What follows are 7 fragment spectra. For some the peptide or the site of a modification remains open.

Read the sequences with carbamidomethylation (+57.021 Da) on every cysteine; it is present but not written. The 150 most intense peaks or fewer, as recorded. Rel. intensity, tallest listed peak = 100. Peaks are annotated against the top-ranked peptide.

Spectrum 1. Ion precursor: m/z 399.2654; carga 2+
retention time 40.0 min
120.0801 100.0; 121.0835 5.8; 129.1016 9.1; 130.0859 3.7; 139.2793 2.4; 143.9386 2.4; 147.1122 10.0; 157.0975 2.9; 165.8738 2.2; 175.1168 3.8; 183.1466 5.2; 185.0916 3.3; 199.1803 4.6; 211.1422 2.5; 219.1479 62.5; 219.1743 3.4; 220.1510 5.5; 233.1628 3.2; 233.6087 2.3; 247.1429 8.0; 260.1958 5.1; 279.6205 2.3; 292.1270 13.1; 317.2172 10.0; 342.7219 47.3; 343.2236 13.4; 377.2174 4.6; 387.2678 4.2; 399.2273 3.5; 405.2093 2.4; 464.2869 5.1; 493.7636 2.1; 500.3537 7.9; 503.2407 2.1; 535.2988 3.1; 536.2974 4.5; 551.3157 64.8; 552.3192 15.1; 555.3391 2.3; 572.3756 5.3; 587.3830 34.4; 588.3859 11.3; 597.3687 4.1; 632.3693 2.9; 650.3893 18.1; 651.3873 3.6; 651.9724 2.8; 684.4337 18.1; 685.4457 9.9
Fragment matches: 175.1168 y1 +R, 387.2678 y3 +VI, 500.3537 y4 +L, 587.3830 y5 +S, 684.4337 y6 +P, 342.7219 y6^2, 211.1422 b2 +LP, 183.1466 a2, 343.2236 y6^2 13C, 588.3859 y5 13C
Top hit: LPSLVIR 80%

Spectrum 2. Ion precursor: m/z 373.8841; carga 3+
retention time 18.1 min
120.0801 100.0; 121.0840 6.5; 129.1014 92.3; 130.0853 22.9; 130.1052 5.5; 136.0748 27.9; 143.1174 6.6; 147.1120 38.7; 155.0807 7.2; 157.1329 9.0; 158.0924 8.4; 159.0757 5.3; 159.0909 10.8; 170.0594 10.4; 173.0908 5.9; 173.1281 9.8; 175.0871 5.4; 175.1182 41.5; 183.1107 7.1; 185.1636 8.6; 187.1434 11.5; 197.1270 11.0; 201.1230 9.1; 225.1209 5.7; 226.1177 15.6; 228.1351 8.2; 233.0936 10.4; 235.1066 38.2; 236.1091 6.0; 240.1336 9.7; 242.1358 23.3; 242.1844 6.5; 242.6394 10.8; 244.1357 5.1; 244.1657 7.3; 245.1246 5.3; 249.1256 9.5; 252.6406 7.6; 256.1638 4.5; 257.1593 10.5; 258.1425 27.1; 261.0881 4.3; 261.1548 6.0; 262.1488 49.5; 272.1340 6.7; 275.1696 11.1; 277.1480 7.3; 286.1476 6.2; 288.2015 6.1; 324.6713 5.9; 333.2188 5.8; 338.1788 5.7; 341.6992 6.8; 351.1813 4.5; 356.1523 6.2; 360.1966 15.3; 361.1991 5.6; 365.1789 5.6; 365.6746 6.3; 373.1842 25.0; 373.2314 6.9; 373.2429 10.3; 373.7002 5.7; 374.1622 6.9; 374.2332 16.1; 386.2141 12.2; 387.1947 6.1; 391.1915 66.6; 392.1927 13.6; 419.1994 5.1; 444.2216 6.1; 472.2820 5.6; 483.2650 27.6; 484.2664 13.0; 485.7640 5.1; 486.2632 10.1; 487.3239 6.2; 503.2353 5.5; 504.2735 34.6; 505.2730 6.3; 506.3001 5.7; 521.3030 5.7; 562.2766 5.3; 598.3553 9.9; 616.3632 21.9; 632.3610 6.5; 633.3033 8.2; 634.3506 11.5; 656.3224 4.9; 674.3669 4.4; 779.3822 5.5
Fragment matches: 175.1182 y1 +R, 262.1488 y2 +S, 391.1915 y3 +E, 504.2735 y4 +L, 252.6406 y4^2, 779.3822 y7 +SST, 242.1844 b2 +IK, 616.3632 b6, 158.0924 y1-NH3, 244.1357 y2-H2O, 245.1246 y2-NH3, 486.2632 y4-H2O, 598.3553 b6-H2O, 392.1927 y3 13C, 505.2730 y4 13C
Top hit: IKVSSTLESR 90%
Bonds covered: 6 of 9
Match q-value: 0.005
Protein: V-type proton ATPase subunit E (vha-8, Q95X44)
Taxon: Caenorhabditis elegans

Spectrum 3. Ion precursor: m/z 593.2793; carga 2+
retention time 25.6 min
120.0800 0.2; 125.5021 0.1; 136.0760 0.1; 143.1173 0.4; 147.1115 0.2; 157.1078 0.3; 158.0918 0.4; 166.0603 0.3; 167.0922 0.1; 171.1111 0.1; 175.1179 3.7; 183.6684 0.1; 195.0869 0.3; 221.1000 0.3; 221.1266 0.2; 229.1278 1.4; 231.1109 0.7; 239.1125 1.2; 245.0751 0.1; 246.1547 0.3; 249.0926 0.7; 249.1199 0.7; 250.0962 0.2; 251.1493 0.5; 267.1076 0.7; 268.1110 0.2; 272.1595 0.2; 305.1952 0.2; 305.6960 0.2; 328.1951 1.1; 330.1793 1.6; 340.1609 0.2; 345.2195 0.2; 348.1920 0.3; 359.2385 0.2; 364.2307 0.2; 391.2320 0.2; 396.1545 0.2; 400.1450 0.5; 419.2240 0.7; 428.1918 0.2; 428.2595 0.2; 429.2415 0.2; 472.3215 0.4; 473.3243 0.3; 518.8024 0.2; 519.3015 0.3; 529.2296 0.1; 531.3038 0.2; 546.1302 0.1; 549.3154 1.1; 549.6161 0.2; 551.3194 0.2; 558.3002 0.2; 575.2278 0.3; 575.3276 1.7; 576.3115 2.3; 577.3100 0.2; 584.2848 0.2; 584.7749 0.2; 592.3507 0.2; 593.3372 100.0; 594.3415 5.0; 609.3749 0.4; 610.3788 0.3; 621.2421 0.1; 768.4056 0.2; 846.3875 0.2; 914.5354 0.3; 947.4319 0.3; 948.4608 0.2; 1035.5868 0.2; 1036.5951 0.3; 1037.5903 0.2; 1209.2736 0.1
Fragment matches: no ion series assigned
Top hit: not identified

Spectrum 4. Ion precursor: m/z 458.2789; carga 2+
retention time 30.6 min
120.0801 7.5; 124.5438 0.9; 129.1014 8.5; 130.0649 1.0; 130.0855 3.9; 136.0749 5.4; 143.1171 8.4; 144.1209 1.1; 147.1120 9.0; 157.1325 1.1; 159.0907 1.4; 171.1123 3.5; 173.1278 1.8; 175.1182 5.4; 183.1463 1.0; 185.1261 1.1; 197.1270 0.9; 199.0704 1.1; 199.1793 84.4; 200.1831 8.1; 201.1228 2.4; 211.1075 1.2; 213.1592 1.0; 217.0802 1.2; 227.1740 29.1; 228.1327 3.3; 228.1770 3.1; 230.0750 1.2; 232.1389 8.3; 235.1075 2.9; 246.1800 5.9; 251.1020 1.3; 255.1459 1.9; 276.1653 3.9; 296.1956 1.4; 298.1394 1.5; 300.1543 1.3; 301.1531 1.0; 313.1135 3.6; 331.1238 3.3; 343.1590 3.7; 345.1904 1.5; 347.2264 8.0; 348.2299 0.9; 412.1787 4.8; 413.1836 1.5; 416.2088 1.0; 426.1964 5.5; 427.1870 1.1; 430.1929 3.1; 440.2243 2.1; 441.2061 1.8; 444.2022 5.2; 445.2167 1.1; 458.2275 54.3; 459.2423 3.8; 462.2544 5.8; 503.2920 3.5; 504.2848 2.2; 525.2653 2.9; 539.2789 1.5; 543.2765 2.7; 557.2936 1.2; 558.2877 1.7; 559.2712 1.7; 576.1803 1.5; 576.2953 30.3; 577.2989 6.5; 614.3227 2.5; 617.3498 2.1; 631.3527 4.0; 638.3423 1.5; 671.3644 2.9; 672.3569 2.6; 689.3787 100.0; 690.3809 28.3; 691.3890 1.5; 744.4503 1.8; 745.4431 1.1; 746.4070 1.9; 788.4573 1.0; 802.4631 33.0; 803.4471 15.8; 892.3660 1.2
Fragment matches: 147.1120 y1 +K, 246.1800 y2 +V, 347.2264 y3 +T, 462.2544 y4 +D, 576.2953 y5 +N, 689.3787 y6 +I, 345.1904 y6^2, 802.4631 y7 +L, 227.1740 b2 +LL, 129.1014 y1-H2O, 130.0855 y1-NH3, 558.2877 y5-H2O, 559.2712 y5-NH3, 671.3644 y6-H2O, 672.3569 y6-NH3, 199.1793 a2, 173.1278 TV-CO internal, 199.0704 DT-H2O internal, 201.1228 TV internal, 217.0802 DT internal, 228.1327 IN internal, 230.0750 ND internal, 313.1135 NDT-H2O internal, 331.1238 NDT internal, 343.1590 IND internal, 430.1929 NDTV internal, 200.1831 a2 13C, 228.1770 b2 13C, 348.2299 y3 13C, 577.2989 y5 13C, 690.3809 y6 13C, 691.3890 y6 13C2
Top hit: LLINDTVK 99%
Bonds covered: 7 of 7
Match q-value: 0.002
Protein: Proteasome activator complex subunit 4 (C14C10.5, Q17971)
Taxon: Caenorhabditis elegans

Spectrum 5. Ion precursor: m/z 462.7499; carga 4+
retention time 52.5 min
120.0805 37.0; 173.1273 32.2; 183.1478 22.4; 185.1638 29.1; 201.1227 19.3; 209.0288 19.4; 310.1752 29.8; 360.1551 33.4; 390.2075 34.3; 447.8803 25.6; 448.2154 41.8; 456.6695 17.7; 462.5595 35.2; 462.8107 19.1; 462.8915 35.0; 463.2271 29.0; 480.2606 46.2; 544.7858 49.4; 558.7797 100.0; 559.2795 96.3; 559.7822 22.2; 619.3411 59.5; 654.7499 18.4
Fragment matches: 619.3411 y5, 310.1752 y5^2, 558.7797 b9^2, 544.7858 y9-NH3^2, 360.1551 PDF internal, 120.0805 immonium F, 559.2795 b9^2 13C, 559.7822 b9^2 13C2
Top hit: RGFERPPFELPDFIK 35%

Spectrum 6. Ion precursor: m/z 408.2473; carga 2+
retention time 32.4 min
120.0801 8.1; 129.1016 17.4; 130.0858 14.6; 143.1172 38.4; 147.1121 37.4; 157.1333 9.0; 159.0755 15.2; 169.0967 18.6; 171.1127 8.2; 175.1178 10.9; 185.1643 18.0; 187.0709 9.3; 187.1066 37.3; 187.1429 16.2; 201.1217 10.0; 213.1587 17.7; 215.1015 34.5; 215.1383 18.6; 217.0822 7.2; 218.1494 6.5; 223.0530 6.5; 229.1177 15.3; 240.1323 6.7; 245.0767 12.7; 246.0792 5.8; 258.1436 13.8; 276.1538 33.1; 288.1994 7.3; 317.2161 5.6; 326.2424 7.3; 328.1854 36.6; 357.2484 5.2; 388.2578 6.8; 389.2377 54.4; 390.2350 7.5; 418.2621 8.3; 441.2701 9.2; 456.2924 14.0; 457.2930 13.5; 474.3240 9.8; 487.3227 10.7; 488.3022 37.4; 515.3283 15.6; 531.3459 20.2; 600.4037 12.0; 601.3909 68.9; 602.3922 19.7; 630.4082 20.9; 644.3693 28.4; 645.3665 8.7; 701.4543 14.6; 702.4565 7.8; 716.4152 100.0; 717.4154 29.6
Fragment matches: 147.1121 y1 +K, 488.3022 y4 +IEV, 601.3909 y5 +I, 716.4152 y6 +D, 215.1015 b2 +VD, 328.1854 b3 +I, 441.2701 b4 +I, 129.1016 y1-H2O, 130.0858 y1-NH3, 187.1066 a2, 602.3922 y5 13C, 717.4154 y6 13C
Top hit: VDIIEVK 35%; VDLLEVK 35%
The sequence fits with Ile and with Leu.

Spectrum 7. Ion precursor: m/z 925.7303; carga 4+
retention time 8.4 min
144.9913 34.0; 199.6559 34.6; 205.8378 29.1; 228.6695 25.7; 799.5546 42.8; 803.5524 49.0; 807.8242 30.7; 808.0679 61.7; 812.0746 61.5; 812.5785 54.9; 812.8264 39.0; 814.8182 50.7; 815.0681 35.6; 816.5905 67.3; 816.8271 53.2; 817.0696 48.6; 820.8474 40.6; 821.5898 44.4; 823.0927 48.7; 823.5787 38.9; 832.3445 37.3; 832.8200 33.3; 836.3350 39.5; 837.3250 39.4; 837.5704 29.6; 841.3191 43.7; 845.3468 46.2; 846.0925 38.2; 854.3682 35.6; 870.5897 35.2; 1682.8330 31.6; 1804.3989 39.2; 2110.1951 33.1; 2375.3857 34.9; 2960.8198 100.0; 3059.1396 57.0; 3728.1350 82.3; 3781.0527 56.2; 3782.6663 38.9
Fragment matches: no ion series assigned
Top hit: unassigned

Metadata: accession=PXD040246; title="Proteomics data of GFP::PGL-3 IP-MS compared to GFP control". The biological source of the sample is Caenorhabditis elegans. Digestion of the proteins employed trypsin. These are HCD spectra acquired on Orbitrap Exploris 480.